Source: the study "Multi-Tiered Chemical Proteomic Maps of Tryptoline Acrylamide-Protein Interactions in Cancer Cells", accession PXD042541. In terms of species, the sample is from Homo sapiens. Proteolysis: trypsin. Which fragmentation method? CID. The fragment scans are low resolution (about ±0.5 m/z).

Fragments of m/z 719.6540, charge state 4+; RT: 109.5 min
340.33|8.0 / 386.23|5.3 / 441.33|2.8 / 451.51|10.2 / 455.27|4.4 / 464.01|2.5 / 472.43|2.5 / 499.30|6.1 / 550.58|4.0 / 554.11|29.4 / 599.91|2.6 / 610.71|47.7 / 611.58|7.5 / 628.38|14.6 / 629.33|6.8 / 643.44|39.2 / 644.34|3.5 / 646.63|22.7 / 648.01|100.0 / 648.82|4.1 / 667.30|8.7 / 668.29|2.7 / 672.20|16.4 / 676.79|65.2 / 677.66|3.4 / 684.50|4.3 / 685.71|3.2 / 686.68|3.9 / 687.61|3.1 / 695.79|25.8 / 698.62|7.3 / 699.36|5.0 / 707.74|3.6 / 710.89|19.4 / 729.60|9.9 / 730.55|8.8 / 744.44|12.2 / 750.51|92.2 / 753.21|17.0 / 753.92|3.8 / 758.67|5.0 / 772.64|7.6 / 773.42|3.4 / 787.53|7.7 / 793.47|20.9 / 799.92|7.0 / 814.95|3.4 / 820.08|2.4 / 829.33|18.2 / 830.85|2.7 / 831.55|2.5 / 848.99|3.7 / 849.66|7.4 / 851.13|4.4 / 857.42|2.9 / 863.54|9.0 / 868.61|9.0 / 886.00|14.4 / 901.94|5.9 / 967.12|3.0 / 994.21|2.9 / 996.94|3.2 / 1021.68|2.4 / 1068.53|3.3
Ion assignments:
- 451.51: y1 +K(+304.21)
- 550.58: y2 +V
- 554.11: y6²⁺
- 610.71: y7²⁺ +L
- 667.30: y8²⁺ +I
- 695.79: y9²⁺ +G
- 753.21: y10²⁺ +D
- 646.63: y11³⁺ +K(+304.21)
- 750.51: y14³⁺ +TPI
- 793.47: y15³⁺ +E
- 863.54: y17³⁺ +PL
- 386.23: b3 +(+42.01)-MDP
- 499.30: b4 +L
- 628.38: b5 +E
- 729.60: b6 +T
- 772.64: b11²⁺
- 829.33: b12²⁺ +I
- 967.12: b14²⁺ +LY
- 629.33: b5 M+1
Candidate sequences:
- (+42.01)-MDPLETPIK(+304.21)DGILYQQHVK(+304.21): 99%
Chemical formula: C118[13C]14H213N27[15N]4O37S; Error: +2.0 ppm; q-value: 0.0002; From protein: Docking protein 3 (DOK3, Q7L591)